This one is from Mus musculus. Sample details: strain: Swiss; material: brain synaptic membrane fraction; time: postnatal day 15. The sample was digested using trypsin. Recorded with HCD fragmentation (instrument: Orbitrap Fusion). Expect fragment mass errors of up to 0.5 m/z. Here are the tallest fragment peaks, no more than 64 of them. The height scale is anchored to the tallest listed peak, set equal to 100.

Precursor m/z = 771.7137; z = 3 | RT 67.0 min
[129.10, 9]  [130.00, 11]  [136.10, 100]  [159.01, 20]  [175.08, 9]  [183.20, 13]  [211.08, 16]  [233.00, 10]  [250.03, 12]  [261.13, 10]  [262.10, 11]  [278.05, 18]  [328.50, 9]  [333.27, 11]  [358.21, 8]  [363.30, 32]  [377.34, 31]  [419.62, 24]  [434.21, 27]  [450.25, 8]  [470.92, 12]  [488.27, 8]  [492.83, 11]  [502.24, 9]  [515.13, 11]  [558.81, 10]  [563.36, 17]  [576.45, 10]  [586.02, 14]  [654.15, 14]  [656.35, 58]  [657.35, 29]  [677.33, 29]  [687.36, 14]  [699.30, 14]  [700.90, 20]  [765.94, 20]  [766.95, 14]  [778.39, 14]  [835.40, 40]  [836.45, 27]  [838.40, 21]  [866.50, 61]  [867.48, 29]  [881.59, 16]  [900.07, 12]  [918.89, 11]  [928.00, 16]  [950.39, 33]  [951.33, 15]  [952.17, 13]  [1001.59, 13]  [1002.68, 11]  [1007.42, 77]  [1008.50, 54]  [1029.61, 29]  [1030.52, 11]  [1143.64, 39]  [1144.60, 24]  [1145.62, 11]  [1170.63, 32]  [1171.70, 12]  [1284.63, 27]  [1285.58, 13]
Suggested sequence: TVRLWPLYNYGDGTNETASR (prob. 99%)
Mass error: +0.3 ppm; Cleavages seen: 15 of 19; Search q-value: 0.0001; Protein match: WD repeat-containing protein 81 (Wdr81, Q5ND34); Location: 1664-1683; Stretches of unproven order: T1-W5
Ion assignments:
175.08 y1
262.10 y2
333.27 y3
434.21 y4
563.36 y5
677.33 y6
778.39 y7
835.40 y8
950.39 y9
1007.42 y10
1170.63 y11
586.02 y11++
1284.63 y12
656.35 b5
377.34 b6++
866.50 b7
1029.61 b8
1143.64 b9
654.15 b10++
183.20 b2-H2O
1001.59 a8
765.94 prec-H2O+++
136.10 imm(Y)
159.01 imm(W)
657.35 b5 iso1
836.45 y8 iso1
867.48 b7 iso1
951.33 y9 iso1
1008.50 y10 iso1
1030.52 b8 iso1
1144.60 b9 iso1
1171.70 y11 iso1
1285.58 y12 iso1